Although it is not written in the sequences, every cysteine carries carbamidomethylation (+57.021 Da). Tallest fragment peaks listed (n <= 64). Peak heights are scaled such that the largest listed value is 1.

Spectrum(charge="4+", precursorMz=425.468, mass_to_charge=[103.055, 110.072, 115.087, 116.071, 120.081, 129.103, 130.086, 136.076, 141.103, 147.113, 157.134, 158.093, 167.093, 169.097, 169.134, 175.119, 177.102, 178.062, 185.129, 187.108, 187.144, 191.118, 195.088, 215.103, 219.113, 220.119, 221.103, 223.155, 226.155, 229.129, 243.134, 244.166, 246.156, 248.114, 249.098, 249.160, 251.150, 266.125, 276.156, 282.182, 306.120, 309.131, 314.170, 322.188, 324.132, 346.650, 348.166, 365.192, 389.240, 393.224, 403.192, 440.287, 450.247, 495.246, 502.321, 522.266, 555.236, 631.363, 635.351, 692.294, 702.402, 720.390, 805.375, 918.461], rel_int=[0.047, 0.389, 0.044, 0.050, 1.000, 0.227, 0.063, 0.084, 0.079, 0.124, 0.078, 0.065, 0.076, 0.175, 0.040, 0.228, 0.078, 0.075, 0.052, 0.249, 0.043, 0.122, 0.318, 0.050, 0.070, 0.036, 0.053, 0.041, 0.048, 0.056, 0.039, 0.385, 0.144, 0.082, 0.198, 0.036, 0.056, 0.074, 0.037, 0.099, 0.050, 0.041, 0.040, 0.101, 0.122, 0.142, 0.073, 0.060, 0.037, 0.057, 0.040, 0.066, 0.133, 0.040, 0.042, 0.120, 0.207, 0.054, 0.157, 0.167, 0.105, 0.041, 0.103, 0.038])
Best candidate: QHVFTPAILHGYCR [99%]
Modified residues: only the fixed ones
Formula: C77H115N23O19S
Cleavages seen: 7 of 13
Protein match: Putative gamma-glutamylcyclotransferase (NCU01381, Q1K702)
Protein positions: 60-73
Matched peaks:
y1+	175.119
y4+	555.236
y5+	692.294
y5++	346.650
y6+	805.375
y6++	403.192
y7+	918.461
b2+	266.125
b3+	365.192
y1-NH3+	158.093
b2-H2O+	248.114
b2-NH3+	249.098
b3-NH3+	348.166
internal PA-CO	141.103
internal AI-CO	157.134
internal HG-CO	167.093
internal PA	169.097
internal AI	185.129
internal HG	195.088
internal LH-CO	223.155
internal LH	251.150
internal PAI	282.182
imm H	110.072
imm F	120.081
imm Y	136.076

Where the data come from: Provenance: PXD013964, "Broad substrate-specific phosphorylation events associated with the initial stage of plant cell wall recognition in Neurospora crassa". The sample was sourced from Neurospora crassa. Recorded for this sample: strain: FGSC 2489; genotype: wild type; medium: Vogel's salts, pre-grown on 2% sucrose; treatment: D-galacturonic acid + L-rhamnose; dose: 1 mM each; time: 2 minute. The enzyme used for digestion was trypsin. The instrument was Q Exactive.